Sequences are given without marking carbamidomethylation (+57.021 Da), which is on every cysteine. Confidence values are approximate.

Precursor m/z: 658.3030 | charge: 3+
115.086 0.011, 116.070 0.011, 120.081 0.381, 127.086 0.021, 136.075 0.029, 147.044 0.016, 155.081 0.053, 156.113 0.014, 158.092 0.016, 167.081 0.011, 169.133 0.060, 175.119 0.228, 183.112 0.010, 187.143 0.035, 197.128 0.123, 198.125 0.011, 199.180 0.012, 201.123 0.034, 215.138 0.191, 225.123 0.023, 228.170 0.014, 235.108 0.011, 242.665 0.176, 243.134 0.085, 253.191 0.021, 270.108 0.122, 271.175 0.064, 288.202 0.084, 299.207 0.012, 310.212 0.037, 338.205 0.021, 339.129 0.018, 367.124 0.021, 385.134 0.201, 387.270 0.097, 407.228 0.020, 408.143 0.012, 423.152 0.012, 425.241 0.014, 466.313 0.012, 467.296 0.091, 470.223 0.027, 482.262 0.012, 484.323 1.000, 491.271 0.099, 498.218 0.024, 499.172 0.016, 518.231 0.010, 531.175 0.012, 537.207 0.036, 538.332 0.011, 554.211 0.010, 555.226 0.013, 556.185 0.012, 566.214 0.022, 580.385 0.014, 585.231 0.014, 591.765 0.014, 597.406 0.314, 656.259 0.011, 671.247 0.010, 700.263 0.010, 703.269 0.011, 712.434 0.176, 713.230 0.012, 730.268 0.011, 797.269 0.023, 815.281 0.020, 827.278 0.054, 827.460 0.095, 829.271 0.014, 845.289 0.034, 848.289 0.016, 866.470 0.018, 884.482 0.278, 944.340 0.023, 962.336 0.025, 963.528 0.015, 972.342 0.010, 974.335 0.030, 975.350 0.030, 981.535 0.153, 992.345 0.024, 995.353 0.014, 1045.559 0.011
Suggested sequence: ELLSAYDFPGDDLPVIR and an iron(III) ion in place of three protons (+52.911 Da), position not fixed by the fragments
Match confidence: 90%
Identified fragments: 120.081 = imm. F, 127.086 = int. PG-CO, 136.075 = imm. Y, 155.081 = int. PG, 158.092 = y1-NH3, 169.133 = int. PV-CO, 175.119 = y1, 183.112 = int. LS-H2O, 197.128 = int. PV, 201.123 = int. LS, 215.138 = a2, 225.123 = b2-H2O, 235.108 = int. AY, 242.665 = y4 2+, 243.134 = b2, 270.108 = int. PGD, 271.175 = y2-NH3, 288.202 = y2, 299.207 = y5 2+, 310.212 = int. LPV, 338.205 = b3-H2O, 385.134 = int. PGDD, 387.270 = y3, 425.241 = b4-H2O, 466.313 = y4-H2O, 467.296 = y4-NH3, 482.262 = y9-H2O 2+, 484.323 = y4, 491.271 = y9 2+, 498.218 = int. PGDDL, 580.385 = y5-NH3, 597.406 = y5, 712.434 = y6, 827.278 = b7-H2O, 827.460 = y7, 845.289 = b7, 866.470 = y8-H2O, 884.482 = y8, 963.528 = y9-H2O, 981.535 = y9

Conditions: Protease: trypsin. The instrument was Q Exactive, and the fragmentation method was HCD.